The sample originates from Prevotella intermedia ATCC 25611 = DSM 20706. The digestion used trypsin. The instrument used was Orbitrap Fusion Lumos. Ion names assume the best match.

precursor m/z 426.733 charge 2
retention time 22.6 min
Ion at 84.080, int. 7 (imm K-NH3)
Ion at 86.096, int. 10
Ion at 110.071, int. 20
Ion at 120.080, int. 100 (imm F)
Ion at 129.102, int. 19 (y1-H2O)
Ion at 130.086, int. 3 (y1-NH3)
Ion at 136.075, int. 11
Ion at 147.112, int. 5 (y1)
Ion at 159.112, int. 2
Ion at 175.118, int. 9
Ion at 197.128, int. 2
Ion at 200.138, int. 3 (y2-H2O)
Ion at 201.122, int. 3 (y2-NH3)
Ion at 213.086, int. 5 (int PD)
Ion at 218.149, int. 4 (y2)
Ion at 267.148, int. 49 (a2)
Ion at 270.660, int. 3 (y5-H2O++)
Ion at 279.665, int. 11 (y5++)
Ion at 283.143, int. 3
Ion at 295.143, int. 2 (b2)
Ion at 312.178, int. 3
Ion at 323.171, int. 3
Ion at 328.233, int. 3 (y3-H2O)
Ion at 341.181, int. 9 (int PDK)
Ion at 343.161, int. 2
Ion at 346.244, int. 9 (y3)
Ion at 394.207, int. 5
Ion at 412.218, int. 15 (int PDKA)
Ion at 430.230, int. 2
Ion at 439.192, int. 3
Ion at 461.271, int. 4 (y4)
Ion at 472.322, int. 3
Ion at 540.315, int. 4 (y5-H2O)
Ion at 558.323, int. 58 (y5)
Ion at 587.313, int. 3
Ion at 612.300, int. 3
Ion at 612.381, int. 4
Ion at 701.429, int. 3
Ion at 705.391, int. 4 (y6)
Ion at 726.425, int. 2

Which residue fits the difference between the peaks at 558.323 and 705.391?
Difference 147.068, in line with phenylalanine (F) (residue mass 147.068).

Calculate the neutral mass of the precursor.
851.451 Da = 2 × (m/z − 1.00728).

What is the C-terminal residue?
K, that is, lysine.

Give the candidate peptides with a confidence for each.
FFPDKAK [99%]

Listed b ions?
b2.

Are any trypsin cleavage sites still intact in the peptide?
1, after K5.